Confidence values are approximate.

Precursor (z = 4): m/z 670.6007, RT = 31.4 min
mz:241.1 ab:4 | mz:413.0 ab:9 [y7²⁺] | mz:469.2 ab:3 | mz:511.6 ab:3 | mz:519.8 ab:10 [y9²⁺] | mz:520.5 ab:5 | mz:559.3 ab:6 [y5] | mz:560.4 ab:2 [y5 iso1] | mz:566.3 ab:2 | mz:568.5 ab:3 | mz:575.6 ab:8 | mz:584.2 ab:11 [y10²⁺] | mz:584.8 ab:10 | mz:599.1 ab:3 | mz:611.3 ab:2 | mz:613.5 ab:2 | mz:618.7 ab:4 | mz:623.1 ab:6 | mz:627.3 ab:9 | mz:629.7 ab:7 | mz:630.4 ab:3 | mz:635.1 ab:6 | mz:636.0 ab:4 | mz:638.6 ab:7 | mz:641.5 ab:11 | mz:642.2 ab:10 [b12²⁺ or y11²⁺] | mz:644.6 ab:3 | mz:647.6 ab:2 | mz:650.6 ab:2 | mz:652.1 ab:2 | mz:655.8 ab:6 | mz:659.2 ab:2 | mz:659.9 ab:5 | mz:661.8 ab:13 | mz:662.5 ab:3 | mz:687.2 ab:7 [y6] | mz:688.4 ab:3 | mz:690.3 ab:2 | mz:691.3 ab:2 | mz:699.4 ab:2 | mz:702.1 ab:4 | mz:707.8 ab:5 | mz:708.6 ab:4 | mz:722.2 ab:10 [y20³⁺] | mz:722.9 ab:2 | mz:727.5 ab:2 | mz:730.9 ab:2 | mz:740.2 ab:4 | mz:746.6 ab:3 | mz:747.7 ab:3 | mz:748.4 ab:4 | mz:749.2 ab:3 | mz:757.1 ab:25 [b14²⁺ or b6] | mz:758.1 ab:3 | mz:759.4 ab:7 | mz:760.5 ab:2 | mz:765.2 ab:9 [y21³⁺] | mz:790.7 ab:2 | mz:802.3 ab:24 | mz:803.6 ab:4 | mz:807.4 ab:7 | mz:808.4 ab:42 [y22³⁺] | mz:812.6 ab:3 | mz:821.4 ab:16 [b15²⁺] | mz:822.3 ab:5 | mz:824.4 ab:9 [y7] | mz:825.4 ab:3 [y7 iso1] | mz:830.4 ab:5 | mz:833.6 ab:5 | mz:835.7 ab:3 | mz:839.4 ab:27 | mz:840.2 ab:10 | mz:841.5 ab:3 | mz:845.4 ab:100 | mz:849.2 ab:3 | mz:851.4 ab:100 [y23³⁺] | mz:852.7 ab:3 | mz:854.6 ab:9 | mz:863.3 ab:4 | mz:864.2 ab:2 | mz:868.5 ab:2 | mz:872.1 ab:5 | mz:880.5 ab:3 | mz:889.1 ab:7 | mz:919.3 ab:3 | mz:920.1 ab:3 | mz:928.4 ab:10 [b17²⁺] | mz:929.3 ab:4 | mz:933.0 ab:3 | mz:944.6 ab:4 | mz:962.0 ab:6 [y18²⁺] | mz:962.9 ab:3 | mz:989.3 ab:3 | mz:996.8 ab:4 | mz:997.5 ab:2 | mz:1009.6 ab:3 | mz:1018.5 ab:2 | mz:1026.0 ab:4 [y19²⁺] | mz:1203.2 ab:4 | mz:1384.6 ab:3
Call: KEEELQGALARGDDETLHKNNALK 0.99
Formula: C112H187N35O41 | Calculated mass: 2678.3624 Da | Intensity explained: 38% | Bond coverage: 11 of 23 | Protein match: Myosin-10 (MYH10, P35580) | Measured neutral mass: 2678.374 Da | Residues the ladder does not order: G7-D14, T16-L17, N20-K24

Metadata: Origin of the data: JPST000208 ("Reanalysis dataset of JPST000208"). The sample derives from Homo sapiens. Sample conditions: material: cultured cells; health: colorectal cancer; mixed cell lines: SW480 (non-metastatic) and SW620 (metastatic). The enzyme used for digestion was trypsin. Acquisition was done on LTQ Orbitrap Velos. Fragment tolerance: 0.5 m/z.